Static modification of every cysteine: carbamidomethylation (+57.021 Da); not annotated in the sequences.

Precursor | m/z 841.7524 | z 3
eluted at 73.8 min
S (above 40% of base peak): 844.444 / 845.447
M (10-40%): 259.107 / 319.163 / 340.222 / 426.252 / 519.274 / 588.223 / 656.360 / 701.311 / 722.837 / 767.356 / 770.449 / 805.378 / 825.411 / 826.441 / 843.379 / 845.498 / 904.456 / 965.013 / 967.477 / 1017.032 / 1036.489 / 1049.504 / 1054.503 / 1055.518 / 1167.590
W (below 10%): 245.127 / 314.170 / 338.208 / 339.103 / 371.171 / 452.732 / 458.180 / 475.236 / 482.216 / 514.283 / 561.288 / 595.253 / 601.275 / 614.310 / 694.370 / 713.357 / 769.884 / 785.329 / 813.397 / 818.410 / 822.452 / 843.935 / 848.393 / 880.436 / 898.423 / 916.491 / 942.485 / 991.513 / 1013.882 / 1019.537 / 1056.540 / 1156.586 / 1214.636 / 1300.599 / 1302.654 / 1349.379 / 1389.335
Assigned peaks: 319.163 y3 +GDK, 519.274 y5 +SL, 767.356 y7 +TM[+15.9949], 880.436 y8 +L, 967.477 y9 +S, 1054.503 y10 +S, 1167.590 y11 +L, 314.170 b3 +AEL, 656.360 b6 +LQT, 1156.586 b11, 475.236 y9-18^2, 1036.489 y10-18
Top hit: AELLQTLSDANAELSSLTM[+15.9949]SLGDK
Reliability: fairly high, 90%
Modified residues: oxidation on M19 | Monoisotopic mass: 2522.2422 Da | Error: -2.7 ppm | Cleavages seen: 10 of 23 | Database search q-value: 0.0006

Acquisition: The sample was obtained from Arabidopsis thaliana. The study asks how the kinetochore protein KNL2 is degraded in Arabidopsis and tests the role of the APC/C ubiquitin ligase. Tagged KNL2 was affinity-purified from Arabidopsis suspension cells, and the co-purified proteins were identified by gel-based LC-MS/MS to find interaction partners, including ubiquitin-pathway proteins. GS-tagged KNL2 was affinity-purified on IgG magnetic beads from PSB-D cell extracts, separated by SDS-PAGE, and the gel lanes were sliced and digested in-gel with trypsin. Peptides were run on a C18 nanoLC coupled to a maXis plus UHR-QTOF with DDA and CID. Sample details: extract: IgG bead affinity purification, in-gel tryptic digest. The digesting enzyme was trypsin. Tandem mass spectra were obtained on maXis.